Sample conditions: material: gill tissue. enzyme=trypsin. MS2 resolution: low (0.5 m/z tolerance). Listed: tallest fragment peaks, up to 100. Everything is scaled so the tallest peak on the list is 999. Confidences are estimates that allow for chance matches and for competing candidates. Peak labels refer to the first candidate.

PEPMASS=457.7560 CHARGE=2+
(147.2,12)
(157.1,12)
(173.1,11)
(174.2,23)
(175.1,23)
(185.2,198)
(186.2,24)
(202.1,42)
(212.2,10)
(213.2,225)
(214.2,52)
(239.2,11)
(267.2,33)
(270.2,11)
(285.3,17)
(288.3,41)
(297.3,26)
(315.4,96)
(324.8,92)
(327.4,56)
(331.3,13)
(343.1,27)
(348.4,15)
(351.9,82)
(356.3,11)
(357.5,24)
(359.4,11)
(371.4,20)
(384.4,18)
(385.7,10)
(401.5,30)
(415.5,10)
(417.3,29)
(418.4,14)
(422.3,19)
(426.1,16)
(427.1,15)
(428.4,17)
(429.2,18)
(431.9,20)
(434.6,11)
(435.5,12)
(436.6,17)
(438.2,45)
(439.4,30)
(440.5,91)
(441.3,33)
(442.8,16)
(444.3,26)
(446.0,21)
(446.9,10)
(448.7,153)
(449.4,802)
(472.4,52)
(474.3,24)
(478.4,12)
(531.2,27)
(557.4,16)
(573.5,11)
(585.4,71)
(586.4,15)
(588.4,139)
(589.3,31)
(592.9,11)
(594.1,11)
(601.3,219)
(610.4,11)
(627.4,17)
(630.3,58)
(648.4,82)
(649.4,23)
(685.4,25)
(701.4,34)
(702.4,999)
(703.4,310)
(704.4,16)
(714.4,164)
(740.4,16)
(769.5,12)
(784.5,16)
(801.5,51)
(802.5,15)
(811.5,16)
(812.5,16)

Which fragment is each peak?
175.1: y1 +R; 288.3: y2 +L; 417.3: y3 +E; 588.4: y5 +GN; 702.4: y6 +N; 351.9: y6^2; 801.5: y7 +V; 213.2: b2 +IV; 327.4: b3 +N; 685.4: y6-17; 185.2: a2; 448.7: parent-18^2; 589.3: y5 M+1; 703.4: y6 M+1; 802.5: y7 M+1

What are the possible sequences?
IVNGNELR
Certainty: 99%